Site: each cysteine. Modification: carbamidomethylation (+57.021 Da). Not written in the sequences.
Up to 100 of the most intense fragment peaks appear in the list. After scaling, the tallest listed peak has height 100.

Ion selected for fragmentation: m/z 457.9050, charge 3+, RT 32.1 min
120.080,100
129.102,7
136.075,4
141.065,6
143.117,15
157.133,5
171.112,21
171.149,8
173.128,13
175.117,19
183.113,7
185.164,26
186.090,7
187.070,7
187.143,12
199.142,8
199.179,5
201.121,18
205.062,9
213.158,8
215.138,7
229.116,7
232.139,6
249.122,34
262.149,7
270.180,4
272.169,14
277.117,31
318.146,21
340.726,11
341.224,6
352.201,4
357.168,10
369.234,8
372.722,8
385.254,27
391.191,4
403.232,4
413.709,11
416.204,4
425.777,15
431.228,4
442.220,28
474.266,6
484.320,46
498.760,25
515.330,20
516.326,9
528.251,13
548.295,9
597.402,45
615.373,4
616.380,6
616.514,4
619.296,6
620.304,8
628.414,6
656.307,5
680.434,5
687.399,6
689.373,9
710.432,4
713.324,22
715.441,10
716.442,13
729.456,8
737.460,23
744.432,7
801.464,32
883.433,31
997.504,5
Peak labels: 175.117: y1 +R, 262.149: y2 +S, 391.191: y3 +E, 528.251: y4 +H, 656.307: y5 +Q, 713.324: y6 +G, 357.168: y6(2+), 413.709: y7(2+) +L, 883.433: y8 +G, 442.220: y8(2+), 498.760: y9(2+) +L, 548.295: y10(2+) +V, 277.117: b2 +FE, 249.122: a2, 270.180: int VLG, 120.080: imm(F)
Peptide matches:
- FEVLGLGQHESR	99%
PTMs: none; Chemical formula: C60H94N18O19; Theoretical neutral mass: 1370.6943 Da; Precursor error: -0.8 ppm; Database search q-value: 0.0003

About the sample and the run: The digestion used trypsin. Recorded with HCD fragmentation (instrument: Orbitrap Exploris 480).